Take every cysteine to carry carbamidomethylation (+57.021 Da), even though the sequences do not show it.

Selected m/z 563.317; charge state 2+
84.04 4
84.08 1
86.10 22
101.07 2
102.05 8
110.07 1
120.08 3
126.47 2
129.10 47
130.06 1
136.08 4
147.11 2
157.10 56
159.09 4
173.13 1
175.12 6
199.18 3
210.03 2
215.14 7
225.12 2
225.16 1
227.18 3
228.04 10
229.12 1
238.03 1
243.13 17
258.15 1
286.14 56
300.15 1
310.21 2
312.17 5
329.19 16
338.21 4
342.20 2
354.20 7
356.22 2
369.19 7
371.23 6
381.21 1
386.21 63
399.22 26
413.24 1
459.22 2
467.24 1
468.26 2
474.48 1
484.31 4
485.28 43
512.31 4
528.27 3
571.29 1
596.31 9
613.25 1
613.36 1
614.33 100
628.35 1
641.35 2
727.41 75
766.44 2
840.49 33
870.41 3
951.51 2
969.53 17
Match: GVELIEVGPGR
Confidence in the match: near certain
Competing matches: -
PTMs: none
Elemental formula: C49H84N14O16
Theoretical neutral mass: 1124.6190 Da
Organism: Sordaria macrospora
Precursor neutral mass: 1124.619 Da
Ions assigned:
175.12: y(1)
329.19: y(3)
386.21: y(4)
485.28: y(5)
614.33: y(6)
727.41: y(7)
840.49: y(8)
969.53: y(9)
157.10: b(2)
286.14: b(3)
399.22: b(4)
512.31: b(5)
641.35: b(6)
951.51: b(10)
312.17: y(3)-NH3
369.19: y(4)-NH3
468.26: y(5)-NH3
596.31: y(6)-H2O
381.21: b(4)-H2O
129.10: a(2)
258.15: a(3)
371.23: a(4)
484.31: a(5)
613.36: a(6)
199.18: LI-CO internal
215.14: EL-CO internal
225.12: EL-H2O internal
227.18: LI internal
229.12: VE internal
243.13: EL internal
338.21: ELI-H2O internal
342.20: VEL internal
356.22: ELI internal
84.04: imm E-H2O
86.10: imm L/I
102.05: imm E

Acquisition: The origin of the sample is Sordaria macrospora. Sample details: strain: R19027 (wild type); genotype: wild type; genome: PRJNA391581; material: mycelium; time: 7 days; medium: BMM liquid medium; method: trypsin digestion, pH 8. Proteins were digested with trypsin.